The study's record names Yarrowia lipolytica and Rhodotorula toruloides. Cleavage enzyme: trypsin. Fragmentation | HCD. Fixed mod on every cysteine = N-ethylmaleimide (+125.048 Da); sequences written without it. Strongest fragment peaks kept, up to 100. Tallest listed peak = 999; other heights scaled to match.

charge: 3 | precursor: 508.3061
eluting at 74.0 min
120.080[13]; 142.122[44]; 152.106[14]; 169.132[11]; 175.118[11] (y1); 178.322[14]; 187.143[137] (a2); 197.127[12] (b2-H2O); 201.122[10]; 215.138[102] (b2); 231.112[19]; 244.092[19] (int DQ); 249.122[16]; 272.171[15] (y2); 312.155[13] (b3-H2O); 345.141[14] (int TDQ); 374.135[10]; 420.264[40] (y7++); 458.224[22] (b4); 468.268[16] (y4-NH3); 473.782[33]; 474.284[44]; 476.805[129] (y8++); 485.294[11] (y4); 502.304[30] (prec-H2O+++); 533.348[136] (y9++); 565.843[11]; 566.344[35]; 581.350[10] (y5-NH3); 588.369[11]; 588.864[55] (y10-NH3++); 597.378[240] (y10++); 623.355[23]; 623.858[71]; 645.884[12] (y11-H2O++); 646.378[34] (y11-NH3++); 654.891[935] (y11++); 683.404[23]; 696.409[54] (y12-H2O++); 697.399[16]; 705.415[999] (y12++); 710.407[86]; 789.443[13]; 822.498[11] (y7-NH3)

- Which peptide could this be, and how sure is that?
  ITDQLLQLLGRPR
Match probability: 0.99

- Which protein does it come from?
  AAA domain (Dynein-related subfamily)-domain containing protein (AAT19DRAFT_9623, A0A2T0A2P8, Rhodotorula toruloides), residues 838 to 850; the same sequence is also encoded elsewhere (other genes: 3).

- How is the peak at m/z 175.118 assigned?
  Identity of m/z 175.118: y1 - the last residue (R), charge 1+.